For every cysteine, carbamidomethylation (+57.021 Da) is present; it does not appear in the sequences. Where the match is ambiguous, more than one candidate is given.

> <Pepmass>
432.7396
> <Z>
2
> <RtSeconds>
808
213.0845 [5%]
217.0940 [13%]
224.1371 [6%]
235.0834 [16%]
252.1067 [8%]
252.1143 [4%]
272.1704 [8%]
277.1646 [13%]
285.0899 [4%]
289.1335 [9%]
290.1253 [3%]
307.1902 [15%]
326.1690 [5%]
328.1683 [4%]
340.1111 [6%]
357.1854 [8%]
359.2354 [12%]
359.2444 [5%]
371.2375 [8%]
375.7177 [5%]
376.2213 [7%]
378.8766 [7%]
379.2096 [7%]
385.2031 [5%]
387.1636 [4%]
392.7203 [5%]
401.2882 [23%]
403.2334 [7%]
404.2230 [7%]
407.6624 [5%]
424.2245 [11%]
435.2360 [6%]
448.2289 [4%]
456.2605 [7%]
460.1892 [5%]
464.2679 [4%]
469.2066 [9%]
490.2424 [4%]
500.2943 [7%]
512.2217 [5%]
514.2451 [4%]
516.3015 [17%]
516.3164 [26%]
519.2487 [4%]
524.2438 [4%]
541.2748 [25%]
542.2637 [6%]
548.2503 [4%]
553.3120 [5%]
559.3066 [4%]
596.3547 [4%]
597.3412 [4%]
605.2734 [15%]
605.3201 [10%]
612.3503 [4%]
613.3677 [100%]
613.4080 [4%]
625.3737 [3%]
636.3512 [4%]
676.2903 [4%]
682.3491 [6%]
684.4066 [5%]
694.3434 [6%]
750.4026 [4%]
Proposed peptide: NHPDILR
Estimated confidence: 90%
Modifications: none | Calculated monoisotopic mass: 863.4613 Da | Precursor error: +3.8 ppm | Backbone bonds with an ion: 4 of 6 | Measured neutral mass: 863.465 Da
Marked peaks:
y3 +ILR 401.29
y4 +D 516.32
y5 +P 613.37
y5(2+) 307.19
y6(2+) +H 375.72
b2 +NH 252.11
b2-NH3 235.08
p-NH3(2+) 424.22

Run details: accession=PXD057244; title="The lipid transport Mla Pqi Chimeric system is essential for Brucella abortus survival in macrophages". organism=Brucella abortus. Sample conditions: material: cell lysate; extract: Strep-tag affinity pull-down of MpcA (MagStrep XT beads). The protein sample was treated with trypsin for digestion. Which instrument? timsTOF Pro.